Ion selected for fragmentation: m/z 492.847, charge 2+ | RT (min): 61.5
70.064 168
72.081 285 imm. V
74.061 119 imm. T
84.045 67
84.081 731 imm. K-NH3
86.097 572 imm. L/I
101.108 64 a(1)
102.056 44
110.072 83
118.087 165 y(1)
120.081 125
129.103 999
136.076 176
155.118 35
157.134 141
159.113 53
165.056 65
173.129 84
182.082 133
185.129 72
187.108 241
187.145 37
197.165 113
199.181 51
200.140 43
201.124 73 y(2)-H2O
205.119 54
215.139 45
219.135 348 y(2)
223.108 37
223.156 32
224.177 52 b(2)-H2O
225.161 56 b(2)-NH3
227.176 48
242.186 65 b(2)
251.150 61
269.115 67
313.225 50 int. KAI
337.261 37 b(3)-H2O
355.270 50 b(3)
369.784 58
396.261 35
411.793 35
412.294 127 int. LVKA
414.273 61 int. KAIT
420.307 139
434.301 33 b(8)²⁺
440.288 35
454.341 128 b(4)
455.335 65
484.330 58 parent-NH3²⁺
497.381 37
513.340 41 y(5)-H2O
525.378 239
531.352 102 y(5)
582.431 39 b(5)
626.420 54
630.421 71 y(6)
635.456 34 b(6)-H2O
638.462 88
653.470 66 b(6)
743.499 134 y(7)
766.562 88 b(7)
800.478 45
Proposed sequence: KLLVKAITV, 99%
Modifications: none
Chemical formula: C47H89N11O11
Calculated mass: 983.6743 Da
Cleavages seen: 7 of 8
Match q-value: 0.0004
From protein: Proteasome inhibitor PI31 subunit (PSMF1, Q92530)
Location: 77-85
Observed mass: 983.679 Da

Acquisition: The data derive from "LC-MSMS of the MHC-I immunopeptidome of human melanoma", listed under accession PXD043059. Material from Homo sapiens was analysed. Sample conditions: extract: MHC class I immunoprecipitated peptides. Measurement was carried out with no protease digestion. Instrument of acquisition: orbitrap.